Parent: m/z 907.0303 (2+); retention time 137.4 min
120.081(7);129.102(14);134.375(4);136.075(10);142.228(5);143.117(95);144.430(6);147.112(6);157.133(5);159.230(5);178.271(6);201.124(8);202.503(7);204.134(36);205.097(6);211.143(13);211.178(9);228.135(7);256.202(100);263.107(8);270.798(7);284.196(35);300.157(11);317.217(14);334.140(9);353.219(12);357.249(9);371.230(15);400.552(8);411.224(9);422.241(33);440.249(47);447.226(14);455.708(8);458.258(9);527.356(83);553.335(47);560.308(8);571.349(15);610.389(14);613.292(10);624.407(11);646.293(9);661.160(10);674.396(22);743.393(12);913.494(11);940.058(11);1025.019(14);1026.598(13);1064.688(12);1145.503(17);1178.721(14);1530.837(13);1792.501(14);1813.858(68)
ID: [Carbamidomethyl]-IISSLVENIIM[Oxidation]PLIGK (prob. 0.75)
Fragment annotation: 129.102 y1-H2O, 143.117 a1, 147.112 y1, 201.124 internal-IS, 204.134 y2, 211.143 internal-PL, 228.135 internal-NI, 256.202 a2, 284.196 b2, 317.217 y3, 353.219 b3-H2O, 371.230 b3, 440.249 b4-H2O, 458.258 b4, 527.356 y5, 553.335 b5-H2O, 571.349 b5, 610.389 y6-CH4SO, 674.396 y6, 913.494 b8, 1026.598 b9

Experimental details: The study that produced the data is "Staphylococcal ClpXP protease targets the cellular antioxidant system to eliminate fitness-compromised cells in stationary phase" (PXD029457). The sample was sourced from Staphylococcus aureus. Proteins were subjected to digestion with trypsin. MS/MS acquired on Orbitrap Fusion Lumos.